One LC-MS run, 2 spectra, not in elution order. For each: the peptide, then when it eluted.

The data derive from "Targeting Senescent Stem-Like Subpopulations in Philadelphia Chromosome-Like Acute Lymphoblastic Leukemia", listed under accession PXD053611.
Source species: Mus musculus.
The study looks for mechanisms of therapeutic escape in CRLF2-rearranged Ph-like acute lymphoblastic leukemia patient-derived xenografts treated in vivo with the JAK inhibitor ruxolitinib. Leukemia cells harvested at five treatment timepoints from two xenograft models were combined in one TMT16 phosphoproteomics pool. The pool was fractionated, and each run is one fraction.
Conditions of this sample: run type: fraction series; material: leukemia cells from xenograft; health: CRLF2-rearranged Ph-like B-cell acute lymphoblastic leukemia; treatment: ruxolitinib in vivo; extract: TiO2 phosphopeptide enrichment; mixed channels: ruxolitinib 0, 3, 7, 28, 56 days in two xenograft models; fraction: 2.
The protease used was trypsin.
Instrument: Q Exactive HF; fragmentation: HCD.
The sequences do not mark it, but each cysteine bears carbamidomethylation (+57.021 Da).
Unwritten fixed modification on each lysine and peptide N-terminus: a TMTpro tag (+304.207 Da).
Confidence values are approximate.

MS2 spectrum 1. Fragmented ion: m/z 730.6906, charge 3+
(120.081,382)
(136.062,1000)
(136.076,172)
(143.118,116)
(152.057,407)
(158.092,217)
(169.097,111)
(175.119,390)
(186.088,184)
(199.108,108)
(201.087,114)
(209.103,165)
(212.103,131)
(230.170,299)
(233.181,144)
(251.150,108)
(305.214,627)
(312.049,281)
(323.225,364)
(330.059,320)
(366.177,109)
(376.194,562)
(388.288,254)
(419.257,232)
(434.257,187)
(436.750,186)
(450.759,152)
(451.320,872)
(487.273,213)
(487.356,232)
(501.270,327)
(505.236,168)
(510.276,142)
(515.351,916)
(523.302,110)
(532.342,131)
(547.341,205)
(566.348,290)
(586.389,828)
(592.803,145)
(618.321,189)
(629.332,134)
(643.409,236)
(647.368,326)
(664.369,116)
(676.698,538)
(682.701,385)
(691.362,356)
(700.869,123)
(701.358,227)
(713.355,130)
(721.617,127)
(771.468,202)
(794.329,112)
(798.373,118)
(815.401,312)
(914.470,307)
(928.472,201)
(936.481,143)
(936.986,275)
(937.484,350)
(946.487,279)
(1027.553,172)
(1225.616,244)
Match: NIDRS(ph)EIVNM(ox)LEGSGR - 0.99
Matched peaks:
175.119: y1
376.194: y4
505.236: y5
618.321: y6
419.257: b1
532.342: b2
647.368: b3
713.355: b9^2+
158.092: y1-NH3
701.358: y7-CH4SO
815.401: y8-CH4SO
914.470: y9-CH4SO
1027.553: y10-CH4SO
436.750: b5-H3PO4^2+
501.270: b6-H3PO4^2+
664.369: b9-H3PO4^2+
305.214: whole tag
RT (min): 75.3

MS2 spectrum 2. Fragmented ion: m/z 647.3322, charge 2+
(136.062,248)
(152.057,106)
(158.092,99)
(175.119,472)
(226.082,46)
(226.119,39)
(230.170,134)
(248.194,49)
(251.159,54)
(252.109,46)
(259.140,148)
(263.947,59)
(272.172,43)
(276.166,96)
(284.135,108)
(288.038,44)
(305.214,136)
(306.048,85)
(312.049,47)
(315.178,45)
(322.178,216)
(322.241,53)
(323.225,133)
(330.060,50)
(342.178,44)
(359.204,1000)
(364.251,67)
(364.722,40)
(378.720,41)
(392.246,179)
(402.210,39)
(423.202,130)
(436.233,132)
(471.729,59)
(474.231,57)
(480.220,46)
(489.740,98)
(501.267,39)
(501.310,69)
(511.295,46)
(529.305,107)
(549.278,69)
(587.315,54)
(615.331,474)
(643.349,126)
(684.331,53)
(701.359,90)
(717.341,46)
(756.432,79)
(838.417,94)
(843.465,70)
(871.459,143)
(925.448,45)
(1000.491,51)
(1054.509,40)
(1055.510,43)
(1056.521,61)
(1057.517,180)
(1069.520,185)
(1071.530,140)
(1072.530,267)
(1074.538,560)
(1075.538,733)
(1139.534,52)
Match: SHNLDM(ox)TR - 0.99
Matched peaks:
175.119: y1
276.166: y2
423.202: y3
392.246: b1
529.305: b2
643.349: b3
756.432: b4
378.720: b4^2+
871.459: b5
436.233: b5^2+
158.092: y1-NH3
259.140: y2-NH3
359.204: y3-CH4SO
474.231: y4-CH4SO
587.315: y5-CH4SO
701.359: y6-CH4SO
838.417: y7-CH4SO
511.295: b2-H2O
1000.491: b6-H2O
364.251: a1
501.310: a2
843.465: a5
615.331: prec-CH4SO^2+
480.220: internal-HNLD
305.214: whole tag
RT (min): 13.4